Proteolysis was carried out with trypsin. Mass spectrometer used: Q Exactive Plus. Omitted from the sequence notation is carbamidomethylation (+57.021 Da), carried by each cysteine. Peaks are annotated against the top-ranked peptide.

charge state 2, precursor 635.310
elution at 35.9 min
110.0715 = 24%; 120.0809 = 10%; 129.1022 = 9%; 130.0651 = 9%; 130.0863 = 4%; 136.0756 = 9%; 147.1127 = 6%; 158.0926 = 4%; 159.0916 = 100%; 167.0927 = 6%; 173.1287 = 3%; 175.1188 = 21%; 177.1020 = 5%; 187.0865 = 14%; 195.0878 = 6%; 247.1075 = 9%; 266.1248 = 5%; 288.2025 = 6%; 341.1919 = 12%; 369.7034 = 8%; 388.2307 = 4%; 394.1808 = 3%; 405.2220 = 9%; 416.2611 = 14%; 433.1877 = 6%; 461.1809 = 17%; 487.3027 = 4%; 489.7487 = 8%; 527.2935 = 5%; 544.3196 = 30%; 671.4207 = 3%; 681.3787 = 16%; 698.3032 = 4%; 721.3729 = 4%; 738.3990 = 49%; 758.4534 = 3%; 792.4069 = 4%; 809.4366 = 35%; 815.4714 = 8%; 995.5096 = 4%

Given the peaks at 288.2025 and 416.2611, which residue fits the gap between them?
A difference of 128.0586 is observed; it matches glutamine (Q), residue mass 128.0586.

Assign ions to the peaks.
175.12 [y1]; 288.20 [y2]; 416.26 [y3]; 544.32 [y4]; 681.38 [y5]; 341.19 [y5++]; 738.40 [y6]; 369.70 [y6++]; 809.44 [y7]; 405.22 [y7++]; 995.51 [y8]; 461.18 [b3]; 158.09 [y1-NH3]; 527.29 [y4-NH3]; 721.37 [y6-NH3]; 792.41 [y7-NH3]; 489.75 [y8-NH3++]; 247.11 [a2]; 433.19 [a3]; 167.09 [int GH-CO]; 195.09 [int GH]; 266.12 [int HQ]; 394.18 [int HQQ]; 110.07 [imm H]; 136.08 [imm Y]; 159.09 [imm W]

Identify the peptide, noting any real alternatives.
(-17.03)-QYWAGHQQLR
Est. probability: 0.99

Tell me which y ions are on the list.
y1, y2, y3, y4, y5, y6, y7 and y8.

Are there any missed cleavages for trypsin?
No missed cleavages.

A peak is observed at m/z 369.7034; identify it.
The signal at m/z 369.7034 corresponds to y6++, namely the last 6 residues (GHQQLR), charge 2+.